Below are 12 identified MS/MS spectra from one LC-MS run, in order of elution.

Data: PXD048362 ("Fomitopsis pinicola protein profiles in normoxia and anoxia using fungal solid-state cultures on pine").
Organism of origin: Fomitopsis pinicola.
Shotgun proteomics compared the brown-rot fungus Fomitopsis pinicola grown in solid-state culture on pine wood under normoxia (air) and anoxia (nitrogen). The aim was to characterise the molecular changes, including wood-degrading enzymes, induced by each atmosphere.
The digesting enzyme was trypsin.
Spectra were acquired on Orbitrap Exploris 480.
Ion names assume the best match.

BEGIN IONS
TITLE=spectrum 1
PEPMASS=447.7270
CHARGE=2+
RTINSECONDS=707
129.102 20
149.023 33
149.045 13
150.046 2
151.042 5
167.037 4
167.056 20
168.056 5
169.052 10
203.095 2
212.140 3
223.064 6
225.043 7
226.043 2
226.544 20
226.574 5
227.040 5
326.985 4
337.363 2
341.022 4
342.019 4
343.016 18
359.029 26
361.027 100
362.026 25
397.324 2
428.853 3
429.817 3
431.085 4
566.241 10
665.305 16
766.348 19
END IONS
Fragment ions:
m/z 566.241: y5
m/z 665.305: y6
m/z 766.348: y7
m/z 212.140: b2-H2O
Ranked matches:
1. KTVSGSC[Carbamidomethyl]R (fairly high, 90%)
Chemical formula: C34H63N13O13S
Precursor mass error: +0.6 ppm
Explained intensity: 12%
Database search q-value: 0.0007
Residues the ladder does not order: S4-R8

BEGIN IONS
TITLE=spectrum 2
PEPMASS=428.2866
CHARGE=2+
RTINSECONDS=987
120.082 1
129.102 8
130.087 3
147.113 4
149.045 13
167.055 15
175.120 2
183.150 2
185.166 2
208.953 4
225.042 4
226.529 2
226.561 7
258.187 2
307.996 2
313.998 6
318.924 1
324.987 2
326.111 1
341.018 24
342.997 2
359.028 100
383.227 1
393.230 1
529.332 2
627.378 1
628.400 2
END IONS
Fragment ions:
m/z 147.113: y1
m/z 529.332: y5
m/z 628.400: y6
m/z 129.102: y1-H2O
m/z 130.087: y1-NH3
Ranked matches:
1. KVVPSVVK (fairly high, 90%)
Chemical formula: C40H74N10O10
Precursor mass error: -0.3 ppm
Explained intensity: 9%
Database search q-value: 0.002
Residues the ladder does not order: K1-V2, P4-V7

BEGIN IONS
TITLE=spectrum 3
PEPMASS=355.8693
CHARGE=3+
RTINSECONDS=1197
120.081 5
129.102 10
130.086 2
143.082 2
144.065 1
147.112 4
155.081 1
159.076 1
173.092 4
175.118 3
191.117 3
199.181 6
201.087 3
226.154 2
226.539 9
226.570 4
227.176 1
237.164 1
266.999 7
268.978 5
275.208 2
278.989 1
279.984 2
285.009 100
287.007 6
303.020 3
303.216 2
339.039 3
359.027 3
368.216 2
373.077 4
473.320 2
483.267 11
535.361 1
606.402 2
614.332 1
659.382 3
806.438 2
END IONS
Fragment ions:
m/z 147.112: y1
m/z 275.208: y2
m/z 535.361: y4
m/z 606.402: y5
m/z 143.082: b2
m/z 129.102: y1-H2O
m/z 130.086: y1-NH3
m/z 120.081: imm. F
Ranked matches:
1. AADTTAFIKK (fairly high, 90%)
Chemical formula: C48H80N12O15
Precursor mass error: -0.5 ppm
Explained intensity: 13%
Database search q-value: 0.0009
Residues the ladder does not order: D3-T5, F7-I8

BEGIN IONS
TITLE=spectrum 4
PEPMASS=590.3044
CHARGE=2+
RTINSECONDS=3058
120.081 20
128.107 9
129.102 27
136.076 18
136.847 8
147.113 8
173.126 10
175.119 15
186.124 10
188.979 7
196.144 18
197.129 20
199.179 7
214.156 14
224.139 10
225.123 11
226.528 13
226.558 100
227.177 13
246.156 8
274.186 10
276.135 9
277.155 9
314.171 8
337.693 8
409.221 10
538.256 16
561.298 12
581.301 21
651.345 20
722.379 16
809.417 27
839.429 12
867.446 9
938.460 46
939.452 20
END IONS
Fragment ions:
m/z 175.119: y1
m/z 409.221: y3
m/z 538.256: y4
m/z 651.345: y5
m/z 722.379: y6
m/z 809.417: y7
m/z 938.460: y8
m/z 224.139: b2-H2O
m/z 225.123: b2-NH3
m/z 214.156: a2
m/z 581.301: parent-H2O^2
m/z 314.171: internal ALE
m/z 120.081: imm. F
Ranked matches:
1. QLESALEFSR (high, 99%)
Chemical formula: C51H82N14O18
Precursor mass error: +0.9 ppm
Explained intensity: 39%
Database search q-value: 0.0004
Residues the ladder does not order: Q1-L2, F8-S9

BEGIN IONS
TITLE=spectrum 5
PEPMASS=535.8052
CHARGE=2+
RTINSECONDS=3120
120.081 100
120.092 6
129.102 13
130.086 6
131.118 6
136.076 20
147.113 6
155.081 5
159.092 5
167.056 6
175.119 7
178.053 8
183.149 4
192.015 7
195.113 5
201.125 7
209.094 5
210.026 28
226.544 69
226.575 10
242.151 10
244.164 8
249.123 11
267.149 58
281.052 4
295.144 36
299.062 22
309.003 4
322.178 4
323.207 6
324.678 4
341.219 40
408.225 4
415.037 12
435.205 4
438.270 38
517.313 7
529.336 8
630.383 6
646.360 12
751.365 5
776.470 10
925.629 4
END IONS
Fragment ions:
m/z 147.113: y1
m/z 244.164: y2
m/z 341.219: y3
m/z 438.270: y4
m/z 776.470: y7
m/z 295.144: b2
m/z 408.225: b3
m/z 129.102: y1-H2O
m/z 130.086: y1-NH3
m/z 323.207: y3-H2O
m/z 646.360: y6-NH3
m/z 267.149: a2
m/z 195.113: internal PP
m/z 242.151: internal IQ
m/z 120.081: imm. F
Ranked matches:
1. FFIQPPPPK (high, 99%)
Chemical formula: C55H79N11O11
Precursor mass error: -0.2 ppm
Explained intensity: 55%
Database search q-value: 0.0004
Residues the ladder does not order: Q4-P5

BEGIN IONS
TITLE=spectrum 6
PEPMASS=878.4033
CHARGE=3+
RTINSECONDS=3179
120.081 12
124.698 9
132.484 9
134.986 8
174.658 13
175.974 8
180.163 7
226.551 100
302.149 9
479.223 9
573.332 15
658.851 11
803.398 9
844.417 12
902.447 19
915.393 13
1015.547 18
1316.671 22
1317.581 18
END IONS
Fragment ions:
m/z 573.332: y6
m/z 803.398: y8
m/z 902.447: y9
m/z 1015.547: y10
m/z 1316.671: y13
m/z 658.851: y13^2
m/z 915.393: b9
m/z 302.149: internal PGF
m/z 120.081: imm. F
Ranked matches:
1. RPDEADSSGNC[Carbamidomethyl]QPGFIVDDGIANAK (fairly high, 90%)
Chemical formula: C108H169N33O42S
Precursor mass error: +2.2 ppm
Explained intensity: 40%
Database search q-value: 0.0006
Residues the ladder does not order: R1-G9, N10-Q12, P13-F15, G20-K25

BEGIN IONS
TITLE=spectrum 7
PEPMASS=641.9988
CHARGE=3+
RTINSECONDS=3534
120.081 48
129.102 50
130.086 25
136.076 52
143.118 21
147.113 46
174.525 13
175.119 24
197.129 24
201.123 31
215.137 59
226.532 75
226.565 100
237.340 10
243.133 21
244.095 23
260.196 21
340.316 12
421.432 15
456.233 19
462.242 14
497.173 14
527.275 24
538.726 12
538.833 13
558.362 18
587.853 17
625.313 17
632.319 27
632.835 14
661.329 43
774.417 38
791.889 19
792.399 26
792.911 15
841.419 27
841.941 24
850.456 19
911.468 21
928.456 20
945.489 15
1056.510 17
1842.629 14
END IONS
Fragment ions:
m/z 147.113: y1
m/z 260.196: y2
m/z 558.362: y5
m/z 850.456: y7
m/z 791.889: y13^2
m/z 841.419: y14^2
m/z 243.133: b2
m/z 774.417: b6
m/z 129.102: y1-H2O
m/z 130.086: y1-NH3
m/z 928.456: b8-H2O
m/z 1056.510: b9-H2O
m/z 215.137: a2
m/z 120.081: imm. F
m/z 136.076: imm. Y
Ranked matches:
1. ELVFREDGQEYAQVIK (fairly high, 90%)
Chemical formula: C86H134N22O28
Precursor mass error: +0.4 ppm
Explained intensity: 41%
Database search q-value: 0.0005
Residues the ladder does not order: E1-L2, F4-E6, D7-Q9, E10-Y11, A12-V14

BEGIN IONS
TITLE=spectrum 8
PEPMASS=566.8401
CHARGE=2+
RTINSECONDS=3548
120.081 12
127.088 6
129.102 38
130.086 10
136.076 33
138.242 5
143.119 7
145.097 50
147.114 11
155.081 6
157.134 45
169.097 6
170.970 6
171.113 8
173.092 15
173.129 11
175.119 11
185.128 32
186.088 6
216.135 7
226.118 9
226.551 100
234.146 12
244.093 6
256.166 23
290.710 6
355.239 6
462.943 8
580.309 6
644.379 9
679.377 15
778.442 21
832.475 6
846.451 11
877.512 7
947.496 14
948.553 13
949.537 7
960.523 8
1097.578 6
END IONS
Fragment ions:
m/z 147.114: y1
m/z 580.309: y5
m/z 679.377: y6
m/z 778.442: y7
m/z 877.512: y8
m/z 948.553: y9
m/z 185.128: b2
m/z 256.166: b3
m/z 355.239: b4
m/z 129.102: y1-H2O
m/z 130.086: y1-NH3
m/z 157.134: a2
m/z 120.081: imm. F
Ranked matches:
1. ALAVVVFTGQK (high, 99%)
Chemical formula: C53H89N13O14
Precursor mass error: +0.4 ppm
Explained intensity: 39%
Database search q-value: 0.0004
Residues the ladder does not order: A1-L2, F7-Q10

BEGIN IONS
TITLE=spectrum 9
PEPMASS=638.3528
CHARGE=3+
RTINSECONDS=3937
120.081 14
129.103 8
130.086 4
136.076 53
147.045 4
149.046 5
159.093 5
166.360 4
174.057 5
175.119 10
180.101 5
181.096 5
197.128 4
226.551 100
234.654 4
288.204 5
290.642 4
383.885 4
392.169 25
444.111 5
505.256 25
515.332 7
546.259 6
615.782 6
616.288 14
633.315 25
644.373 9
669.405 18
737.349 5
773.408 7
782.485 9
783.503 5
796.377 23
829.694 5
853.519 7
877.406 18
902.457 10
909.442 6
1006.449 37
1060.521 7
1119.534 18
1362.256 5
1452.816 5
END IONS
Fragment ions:
m/z 175.119: y1
m/z 288.204: y2
m/z 515.332: y5
m/z 644.373: y6
m/z 773.408: y7
m/z 902.457: y8
m/z 1060.521: y10
m/z 669.405: b6
m/z 782.485: b7
m/z 853.519: b8
Ranked matches:
1. QRITGLIASAEEEGGIIR (high, 99%)
Chemical formula: C81H141N25O28
Precursor mass error: -0.6 ppm
Explained intensity: 16%
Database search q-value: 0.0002
Residues the ladder does not order: Q1-L6, S9-A10, G14-I16
Probably mixed in: AYREEIDELYQLGC[Carbamidomethyl]R (3+), giving y3 392.169, y4 505.256, y5 633.315, y6 796.377, b7 877.406, b8 1006.449, b9 1119.534

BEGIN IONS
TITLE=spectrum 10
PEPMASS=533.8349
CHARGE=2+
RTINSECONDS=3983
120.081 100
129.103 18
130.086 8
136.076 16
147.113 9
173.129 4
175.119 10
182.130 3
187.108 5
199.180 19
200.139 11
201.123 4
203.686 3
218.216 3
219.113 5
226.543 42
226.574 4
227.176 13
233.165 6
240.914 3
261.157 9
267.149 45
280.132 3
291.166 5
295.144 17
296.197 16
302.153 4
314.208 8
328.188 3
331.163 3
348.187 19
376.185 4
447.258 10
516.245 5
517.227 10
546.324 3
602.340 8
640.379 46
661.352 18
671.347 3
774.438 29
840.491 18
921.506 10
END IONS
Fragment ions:
m/z 175.119: y1
m/z 640.379: y6
m/z 840.491: y8
m/z 227.176: b2
m/z 314.208: b3
m/z 296.197: b3-H2O
m/z 199.180: a2
Ranked matches:
1. LLSIPAPLSR (fairly high, 90%)
Chemical formula: C49H87N13O13
Precursor mass error: +0.6 ppm
Explained intensity: 22%
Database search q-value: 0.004
Residues the ladder does not order: P5-S9
Probably mixed in: FFIDVVSNK (2+), giving y1 147.113, y2 261.157, b2 295.144, y3 348.187, y4 447.258, y5 546.324, y6 661.352, y7 774.438, y8 921.506

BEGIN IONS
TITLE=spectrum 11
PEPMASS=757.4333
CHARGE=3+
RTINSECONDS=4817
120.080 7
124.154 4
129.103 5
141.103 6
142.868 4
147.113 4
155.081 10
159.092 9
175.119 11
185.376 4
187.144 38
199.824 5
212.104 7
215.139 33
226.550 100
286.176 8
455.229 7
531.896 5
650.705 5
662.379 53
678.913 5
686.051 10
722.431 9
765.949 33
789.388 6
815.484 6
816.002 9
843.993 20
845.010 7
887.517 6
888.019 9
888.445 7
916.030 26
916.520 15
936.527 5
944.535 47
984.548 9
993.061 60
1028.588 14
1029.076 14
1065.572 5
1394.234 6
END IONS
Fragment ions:
m/z 175.119: y1
m/z 678.913: y13^2
m/z 722.431: y14^2
m/z 765.949: y15^2
m/z 815.484: y16^2
m/z 843.993: y17^2
m/z 887.517: y18^2
m/z 916.030: y19^2
m/z 944.535: y20^2
m/z 993.061: y21^2
m/z 662.379: y21^3
m/z 1028.588: y22^2
m/z 686.051: y22^3
m/z 215.139: b2
m/z 286.176: b3
m/z 984.548: y21-NH3^2
m/z 187.144: a2
m/z 155.081: internal PG
m/z 212.104: internal PGG
m/z 888.019: y18^2 M+1
Ranked matches:
1. TLAPGGSGVSSGVITIASLASLRR (fairly high, 90%)
Chemical formula: C97H172N30O32
Precursor mass error: +1.2 ppm
Explained intensity: 64%
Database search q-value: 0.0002
Residues the ladder does not order: T1-L2, G12-R23

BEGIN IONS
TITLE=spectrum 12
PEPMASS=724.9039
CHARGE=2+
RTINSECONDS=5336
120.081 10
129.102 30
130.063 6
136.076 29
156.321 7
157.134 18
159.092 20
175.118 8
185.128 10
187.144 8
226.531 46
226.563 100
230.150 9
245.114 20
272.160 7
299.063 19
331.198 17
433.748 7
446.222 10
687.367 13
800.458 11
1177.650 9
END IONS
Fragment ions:
m/z 331.198: y3
m/z 446.222: y4
m/z 687.367: y7
m/z 800.458: y8
m/z 1177.650: y11
m/z 272.160: b3
m/z 129.102: y1-H2O
m/z 136.076: imm. Y
Ranked matches:
1. SAIYTLLAGIDPSK (fairly high, 90%)
Chemical formula: C66H109N15O21
Precursor mass error: +0.7 ppm
Explained intensity: 30%
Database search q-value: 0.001
Residues the ladder does not order: S1-I3, Y4-L6, A8-I10, P12-K14